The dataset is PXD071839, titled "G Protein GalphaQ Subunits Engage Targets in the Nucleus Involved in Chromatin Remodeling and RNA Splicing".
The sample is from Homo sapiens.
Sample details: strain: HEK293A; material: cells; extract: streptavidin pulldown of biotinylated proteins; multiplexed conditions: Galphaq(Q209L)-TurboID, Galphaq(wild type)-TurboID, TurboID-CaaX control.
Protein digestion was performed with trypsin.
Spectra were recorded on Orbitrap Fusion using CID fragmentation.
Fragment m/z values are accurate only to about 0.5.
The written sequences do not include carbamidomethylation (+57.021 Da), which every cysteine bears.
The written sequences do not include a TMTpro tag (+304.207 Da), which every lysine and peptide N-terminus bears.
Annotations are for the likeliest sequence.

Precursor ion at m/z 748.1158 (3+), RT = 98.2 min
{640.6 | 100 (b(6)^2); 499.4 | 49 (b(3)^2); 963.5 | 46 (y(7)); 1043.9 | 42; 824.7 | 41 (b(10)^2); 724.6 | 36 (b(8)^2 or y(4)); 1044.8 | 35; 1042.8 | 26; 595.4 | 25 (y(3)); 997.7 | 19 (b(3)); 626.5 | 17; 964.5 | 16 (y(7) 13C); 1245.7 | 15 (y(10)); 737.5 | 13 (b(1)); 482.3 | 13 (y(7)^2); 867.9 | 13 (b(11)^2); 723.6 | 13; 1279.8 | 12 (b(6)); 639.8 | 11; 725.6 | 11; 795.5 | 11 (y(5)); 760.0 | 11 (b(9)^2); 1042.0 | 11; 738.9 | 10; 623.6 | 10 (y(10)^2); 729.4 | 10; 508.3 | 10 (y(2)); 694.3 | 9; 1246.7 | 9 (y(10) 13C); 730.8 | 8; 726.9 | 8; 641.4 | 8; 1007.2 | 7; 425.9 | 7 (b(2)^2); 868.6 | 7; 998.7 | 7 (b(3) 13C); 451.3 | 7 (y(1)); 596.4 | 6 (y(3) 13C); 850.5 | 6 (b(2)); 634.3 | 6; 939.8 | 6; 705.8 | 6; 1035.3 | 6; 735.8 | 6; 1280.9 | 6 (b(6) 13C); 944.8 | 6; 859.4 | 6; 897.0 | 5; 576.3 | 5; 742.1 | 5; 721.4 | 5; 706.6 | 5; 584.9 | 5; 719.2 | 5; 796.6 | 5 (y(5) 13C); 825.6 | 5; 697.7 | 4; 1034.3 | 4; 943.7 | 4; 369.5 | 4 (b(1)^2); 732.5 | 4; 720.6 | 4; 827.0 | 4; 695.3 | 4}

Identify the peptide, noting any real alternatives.
KLFPGQPAAESGK
ID confidence: firm

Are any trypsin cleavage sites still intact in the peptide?
It contains 1, located after K1.

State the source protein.
Tyrosine-protein phosphatase non-receptor type 13 (PTPN13, Q12923), residues 1535 to 1547.

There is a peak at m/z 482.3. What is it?
You are looking at y(7)^2 at m/z 482.3, which corresponds to the last 7 residues (PAAESGK), charge 2+.

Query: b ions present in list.
b1, b2, b3, b6, b9, b10 and b11.